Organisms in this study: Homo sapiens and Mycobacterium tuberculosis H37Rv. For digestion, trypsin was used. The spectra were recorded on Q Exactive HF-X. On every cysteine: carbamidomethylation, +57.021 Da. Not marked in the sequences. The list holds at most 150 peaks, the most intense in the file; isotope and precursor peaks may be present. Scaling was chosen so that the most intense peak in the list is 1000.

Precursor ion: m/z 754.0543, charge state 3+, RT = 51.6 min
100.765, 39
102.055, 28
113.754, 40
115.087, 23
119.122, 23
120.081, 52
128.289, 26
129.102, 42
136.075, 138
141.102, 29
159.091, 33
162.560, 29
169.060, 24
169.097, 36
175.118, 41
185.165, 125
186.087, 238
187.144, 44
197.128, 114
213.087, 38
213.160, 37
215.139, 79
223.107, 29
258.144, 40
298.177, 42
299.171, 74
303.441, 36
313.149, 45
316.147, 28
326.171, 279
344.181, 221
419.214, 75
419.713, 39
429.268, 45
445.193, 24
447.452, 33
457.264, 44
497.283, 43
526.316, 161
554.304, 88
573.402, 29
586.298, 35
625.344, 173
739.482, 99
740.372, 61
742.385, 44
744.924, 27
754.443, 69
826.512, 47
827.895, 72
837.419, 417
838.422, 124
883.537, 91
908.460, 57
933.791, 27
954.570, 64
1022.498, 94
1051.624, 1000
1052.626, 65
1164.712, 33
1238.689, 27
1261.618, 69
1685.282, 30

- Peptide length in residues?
  Peptide length = 23 residues.

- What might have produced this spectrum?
  GQIWTGVIGSPAANAPDAGPPQR (prob. 0.99)

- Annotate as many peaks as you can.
  - 837.419: y8
- 186.087: b2
- 625.344: y6
- 838.422: y8 isotope
- 1022.498: y10
- 554.304: y5
- 419.214: y8++
- 299.171: b3
- 1261.618: y13
- 740.372: y7
- 908.460: y9
- 313.149: GSPA internal
- 742.385: b7
- 497.283: y4
- 175.118: y1
- 258.144: TGV internal
- 419.713: y8++ isotope
- 586.298: b5
- 159.091: immonium W
- 169.060: b2-NH3